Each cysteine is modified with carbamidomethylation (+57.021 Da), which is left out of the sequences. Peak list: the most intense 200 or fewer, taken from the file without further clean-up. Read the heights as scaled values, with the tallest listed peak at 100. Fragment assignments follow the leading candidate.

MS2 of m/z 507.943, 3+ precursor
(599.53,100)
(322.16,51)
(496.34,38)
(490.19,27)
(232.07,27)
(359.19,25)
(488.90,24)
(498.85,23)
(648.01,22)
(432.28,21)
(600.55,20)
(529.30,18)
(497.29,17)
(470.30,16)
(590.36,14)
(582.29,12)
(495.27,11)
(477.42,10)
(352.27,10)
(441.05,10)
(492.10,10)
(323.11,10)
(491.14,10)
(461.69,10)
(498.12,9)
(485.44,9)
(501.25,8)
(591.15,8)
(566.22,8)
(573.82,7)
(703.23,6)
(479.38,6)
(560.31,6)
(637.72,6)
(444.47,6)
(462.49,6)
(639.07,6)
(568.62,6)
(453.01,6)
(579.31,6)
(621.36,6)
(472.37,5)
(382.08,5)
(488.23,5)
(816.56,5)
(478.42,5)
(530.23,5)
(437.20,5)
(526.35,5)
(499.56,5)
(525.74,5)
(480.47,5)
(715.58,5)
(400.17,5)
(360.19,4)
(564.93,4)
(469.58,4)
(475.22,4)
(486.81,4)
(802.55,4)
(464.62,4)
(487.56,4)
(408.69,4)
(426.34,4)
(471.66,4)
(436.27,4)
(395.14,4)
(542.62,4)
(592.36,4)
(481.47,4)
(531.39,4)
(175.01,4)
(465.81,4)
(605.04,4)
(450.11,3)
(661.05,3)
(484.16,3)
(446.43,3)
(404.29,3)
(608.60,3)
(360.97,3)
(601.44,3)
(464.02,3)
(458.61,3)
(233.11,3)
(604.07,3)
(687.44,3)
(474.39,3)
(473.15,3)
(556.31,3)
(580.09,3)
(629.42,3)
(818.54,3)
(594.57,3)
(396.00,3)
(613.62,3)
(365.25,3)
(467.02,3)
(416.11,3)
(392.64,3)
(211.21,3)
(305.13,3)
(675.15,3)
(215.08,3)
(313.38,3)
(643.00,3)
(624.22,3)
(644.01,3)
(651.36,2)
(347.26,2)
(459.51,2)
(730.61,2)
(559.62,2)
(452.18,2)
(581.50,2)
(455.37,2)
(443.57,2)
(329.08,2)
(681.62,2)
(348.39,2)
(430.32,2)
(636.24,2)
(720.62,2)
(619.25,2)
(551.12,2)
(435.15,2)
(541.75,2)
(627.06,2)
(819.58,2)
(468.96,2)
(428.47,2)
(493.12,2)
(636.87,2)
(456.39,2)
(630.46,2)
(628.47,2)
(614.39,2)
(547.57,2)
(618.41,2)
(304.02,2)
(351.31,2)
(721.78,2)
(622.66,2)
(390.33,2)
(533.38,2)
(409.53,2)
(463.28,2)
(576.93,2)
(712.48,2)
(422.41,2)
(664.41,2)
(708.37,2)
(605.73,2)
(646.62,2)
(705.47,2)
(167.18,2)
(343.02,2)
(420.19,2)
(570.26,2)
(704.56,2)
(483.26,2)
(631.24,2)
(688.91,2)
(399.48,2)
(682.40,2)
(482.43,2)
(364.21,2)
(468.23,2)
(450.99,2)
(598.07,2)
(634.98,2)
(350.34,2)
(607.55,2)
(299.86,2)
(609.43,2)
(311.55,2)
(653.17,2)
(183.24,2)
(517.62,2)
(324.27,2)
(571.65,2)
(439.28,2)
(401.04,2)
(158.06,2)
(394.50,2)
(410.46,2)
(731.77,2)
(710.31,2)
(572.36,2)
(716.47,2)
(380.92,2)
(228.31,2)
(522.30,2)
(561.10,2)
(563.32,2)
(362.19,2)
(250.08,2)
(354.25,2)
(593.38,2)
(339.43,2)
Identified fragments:
359.19: y3
529.30: y5
648.01: y12(2+)
432.28: y12(3+)
470.30: y13(3+)
461.69: b8(2+)
590.36: b5-NH3
582.29: b11(2+) or y6-H2O
360.19: y3+i
530.23: y5+i
Top candidate: LNHNKLSDAGLPSR [confident]
Formula: C64H108N22O21
Calculated monoisotopic mass: 1520.8059 Da
Share of listed intensity explained: 14%
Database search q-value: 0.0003
Protein's organism: Mus musculus

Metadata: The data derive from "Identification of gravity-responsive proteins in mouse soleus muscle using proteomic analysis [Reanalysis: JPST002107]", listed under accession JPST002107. The sample was prepared from Mus musculus. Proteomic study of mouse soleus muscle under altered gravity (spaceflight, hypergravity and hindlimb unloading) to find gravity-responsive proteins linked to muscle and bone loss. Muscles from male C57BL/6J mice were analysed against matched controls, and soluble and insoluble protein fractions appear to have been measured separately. The sample: strain: C57BL/6J; material: soleus muscle; treatment: hypergravity. Digestion enzyme: trypsin. MS instrument: LTQ Orbitrap Elite. Expect fragment mass errors of up to 0.5 m/z.